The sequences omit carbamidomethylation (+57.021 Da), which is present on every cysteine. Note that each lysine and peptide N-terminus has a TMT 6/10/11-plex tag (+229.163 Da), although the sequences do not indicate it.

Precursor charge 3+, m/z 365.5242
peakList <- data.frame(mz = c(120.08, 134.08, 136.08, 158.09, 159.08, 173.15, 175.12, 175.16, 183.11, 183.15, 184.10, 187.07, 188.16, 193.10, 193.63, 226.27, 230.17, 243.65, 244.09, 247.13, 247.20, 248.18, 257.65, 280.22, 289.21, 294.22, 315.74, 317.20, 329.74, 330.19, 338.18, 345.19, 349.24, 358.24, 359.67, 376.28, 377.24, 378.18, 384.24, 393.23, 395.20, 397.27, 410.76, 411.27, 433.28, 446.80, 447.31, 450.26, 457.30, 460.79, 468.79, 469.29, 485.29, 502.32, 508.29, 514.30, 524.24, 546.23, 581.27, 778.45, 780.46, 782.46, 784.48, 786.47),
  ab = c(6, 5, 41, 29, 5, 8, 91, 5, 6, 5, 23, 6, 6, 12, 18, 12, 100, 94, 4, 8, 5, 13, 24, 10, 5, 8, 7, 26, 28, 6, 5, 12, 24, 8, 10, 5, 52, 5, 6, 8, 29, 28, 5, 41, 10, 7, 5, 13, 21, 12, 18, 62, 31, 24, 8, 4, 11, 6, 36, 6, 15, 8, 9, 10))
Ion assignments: 175.12 y1+ +R | 338.18 y2+ +Y | 395.20 y3+ +G | 524.24 y4+ +E | 581.27 y5+ +G | 359.67 y6++ +H | 377.24 b1+ +F | 514.30 b2+ +H | 257.65 b2++ | 158.09 y1-NH3+ | 378.18 y3-NH3+ | 349.24 a1+ | 244.09 internal-GEG | 120.08 immonium F | 136.08 immonium Y | 230.17 whole tag
Candidates:
* FHGEGYR 99%
Mods: only the fixed ones | Calculated mass: 1093.5508 Da | Error: -0.0 ppm | Intensity explained: 40% | Bonds covered: 6 of 6 | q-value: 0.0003 | Observed mass: 1093.551 Da | Stretches of unproven order: none

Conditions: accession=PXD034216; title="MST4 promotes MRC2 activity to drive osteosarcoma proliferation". Source species: Homo sapiens. Cell pellets lysed in SDT buffer, FASP trypsin digestion, TMT 6-plex labelling, high-pH reverse-phase fractionation, nanoLC C18 separation, Orbitrap data-dependent top10 HCD acquisition in positive mode. Sample details: strain: SaOS-2; material: osteosarcoma cells; tmt mix: MST4 overexpression and empty vector control, three replicates each. The proteins had been digested by trypsin. Spectra were recorded on Orbitrap Fusion using HCD fragmentation.